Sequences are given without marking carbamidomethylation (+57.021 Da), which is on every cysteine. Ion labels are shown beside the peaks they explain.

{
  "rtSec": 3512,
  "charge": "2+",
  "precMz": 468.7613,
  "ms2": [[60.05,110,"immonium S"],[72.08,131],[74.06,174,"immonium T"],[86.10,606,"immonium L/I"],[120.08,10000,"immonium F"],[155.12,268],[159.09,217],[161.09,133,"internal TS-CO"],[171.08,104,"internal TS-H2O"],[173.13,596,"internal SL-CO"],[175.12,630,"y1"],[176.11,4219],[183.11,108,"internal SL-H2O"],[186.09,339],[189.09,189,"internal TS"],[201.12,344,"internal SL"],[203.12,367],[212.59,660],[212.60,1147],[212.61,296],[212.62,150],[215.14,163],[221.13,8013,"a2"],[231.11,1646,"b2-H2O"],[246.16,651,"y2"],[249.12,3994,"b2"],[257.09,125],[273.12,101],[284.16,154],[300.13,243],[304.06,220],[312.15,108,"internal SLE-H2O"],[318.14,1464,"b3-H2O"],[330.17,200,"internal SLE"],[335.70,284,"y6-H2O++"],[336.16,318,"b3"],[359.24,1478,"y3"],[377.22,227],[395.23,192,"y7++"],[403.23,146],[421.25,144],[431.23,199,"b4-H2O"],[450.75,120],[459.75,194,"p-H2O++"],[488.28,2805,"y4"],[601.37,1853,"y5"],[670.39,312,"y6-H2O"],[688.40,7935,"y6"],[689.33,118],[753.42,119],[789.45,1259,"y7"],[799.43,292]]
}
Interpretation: FTSLEIAR 99%
Elemental formula: C42H69N11O13
Error: +0.4 ppm
Intensity explained: 82%
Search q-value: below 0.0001
Protein match: NAD dependent epimerase/dehydratase (CNAG_02673, J9VN50)
Protein positions: 46-53
Residues the ladder does not order: none

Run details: Sample from Cryptococcus neoformans VNI. The sample: strain: clinical isolate 2807 (VNI); material: cytoplasmic protein extract of yeast cells; medium: minimal medium. Digested with trypsin. Recorded on Q Exactive HF.